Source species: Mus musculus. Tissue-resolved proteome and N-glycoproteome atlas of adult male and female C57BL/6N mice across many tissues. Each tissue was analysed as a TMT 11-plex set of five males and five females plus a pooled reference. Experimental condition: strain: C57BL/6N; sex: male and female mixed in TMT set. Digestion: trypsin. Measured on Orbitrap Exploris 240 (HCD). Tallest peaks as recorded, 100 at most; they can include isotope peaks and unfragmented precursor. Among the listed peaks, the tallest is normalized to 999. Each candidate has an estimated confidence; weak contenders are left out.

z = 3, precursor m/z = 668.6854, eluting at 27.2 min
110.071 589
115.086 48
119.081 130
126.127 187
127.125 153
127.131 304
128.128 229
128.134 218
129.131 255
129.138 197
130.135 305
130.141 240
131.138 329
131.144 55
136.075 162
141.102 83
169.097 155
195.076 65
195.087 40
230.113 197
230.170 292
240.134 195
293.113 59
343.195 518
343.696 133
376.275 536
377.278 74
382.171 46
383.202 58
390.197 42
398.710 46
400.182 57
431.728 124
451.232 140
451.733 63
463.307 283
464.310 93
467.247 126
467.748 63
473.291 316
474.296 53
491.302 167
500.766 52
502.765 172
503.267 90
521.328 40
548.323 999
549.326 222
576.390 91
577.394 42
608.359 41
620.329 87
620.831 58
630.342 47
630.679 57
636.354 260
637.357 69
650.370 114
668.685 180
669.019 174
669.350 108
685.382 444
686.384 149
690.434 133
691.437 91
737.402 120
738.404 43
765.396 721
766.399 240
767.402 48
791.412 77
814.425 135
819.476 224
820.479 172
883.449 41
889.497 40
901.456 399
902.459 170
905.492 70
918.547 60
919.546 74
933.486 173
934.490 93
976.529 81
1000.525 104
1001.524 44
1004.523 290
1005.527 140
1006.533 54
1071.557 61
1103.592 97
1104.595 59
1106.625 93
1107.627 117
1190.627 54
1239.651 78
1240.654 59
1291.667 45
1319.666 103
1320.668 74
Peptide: [TMT6plex]-M[Oxidation]LSQPTPAASRRC[Carbamidomethyl]QR
Assignment confidence: 90%
Mods: a TMT 6/10/11-plex tag on the N-terminus, oxidation on M1 and carbamidomethylation on C13; Calculated monoisotopic mass: 2003.0356 Da; Mass error: -0.6 ppm; Matched intensity: 28%; Species: Mus musculus; Neutral mass: 2003.034 Da; Residues whose order the peaks leave open: L2-P7, S10-R15
Fragment annotation:
* 131.14 = reporter
* 130.14 = reporter
* 127.13 = reporter
* 230.17 = tag ion
* 1004.52 = y8+
* 129.13 = reporter
* 130.14 = reporter
* 128.13 = reporter
* 128.13 = reporter
* 129.14 = reporter
* 126.13 = reporter
* 933.49 = y7+
* 502.77 = y8++
* 127.13 = reporter
* 1005.53 = y8+ 13C
* 814.43 = y14++
* 467.25 = y7++
* 431.73 = y6++
* 1000.53 = b7+
* 934.49 = y7+ 13C
* 503.27 = y8++ 13C
* 467.75 = y7++ 13C
* 131.14 = reporter
* 1006.53 = y8+ 13C2
* 1001.52 = b7+ 13C